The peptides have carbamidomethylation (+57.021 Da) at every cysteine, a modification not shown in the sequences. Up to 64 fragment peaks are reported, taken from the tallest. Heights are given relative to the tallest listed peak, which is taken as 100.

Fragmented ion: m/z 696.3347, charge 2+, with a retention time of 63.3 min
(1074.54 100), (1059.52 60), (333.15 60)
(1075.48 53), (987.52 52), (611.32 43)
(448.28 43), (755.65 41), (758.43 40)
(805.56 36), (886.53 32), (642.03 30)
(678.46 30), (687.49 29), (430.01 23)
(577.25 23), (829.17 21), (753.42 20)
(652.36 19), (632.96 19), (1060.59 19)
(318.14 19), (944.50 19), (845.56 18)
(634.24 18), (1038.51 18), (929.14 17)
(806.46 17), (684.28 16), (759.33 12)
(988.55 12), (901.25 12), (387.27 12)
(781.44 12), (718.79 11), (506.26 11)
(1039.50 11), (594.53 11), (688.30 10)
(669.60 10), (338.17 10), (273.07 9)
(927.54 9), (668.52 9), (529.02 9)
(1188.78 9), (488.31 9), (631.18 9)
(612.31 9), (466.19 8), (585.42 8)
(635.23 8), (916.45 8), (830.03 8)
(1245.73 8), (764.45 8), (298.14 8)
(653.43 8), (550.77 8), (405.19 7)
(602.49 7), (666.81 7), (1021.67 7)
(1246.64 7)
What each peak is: b3+ (318.14), y2+ (333.15), b4-H2O+ (387.27), b4+ (405.19), y3+ (448.28), b5-H2O+ (488.31), b5+ (506.26), y9++ (594.53), y4+ (611.32), y4+ isotope (612.31), b6+ (634.24), b6+ isotope (635.23), prec-H2O++ (687.49), a7+ (753.42), y5+ (758.43), y5+ isotope (759.33), b7-NH3+ (764.45), b7+ (781.44), y6+ (886.53), b8-NH3+ (927.54), b8+ (944.50), y7+ (987.52), y7+ isotope (988.55), b9+ (1059.52), b9+ isotope (1060.59), y8+ (1074.54), y8+ isotope (1075.48), b10+ (1245.73), b10+ isotope (1246.64)
Proposed sequence: FGISTQFYDWK (high, 99%)
Modified residues: none
Chemical formula: C68H90N14O18
Error: -0.6 ppm
Intensity explained: 59%
Cleavages seen: 9 of 10
Measured neutral mass: 1390.655 Da

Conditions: The sample was obtained from Cutibacterium granulosum DSM 20700. Digestion was done with trypsin. Fragmentation: CID; instrument: Orbitrap Fusion Lumos. Expect fragment mass errors of up to 0.5 m/z.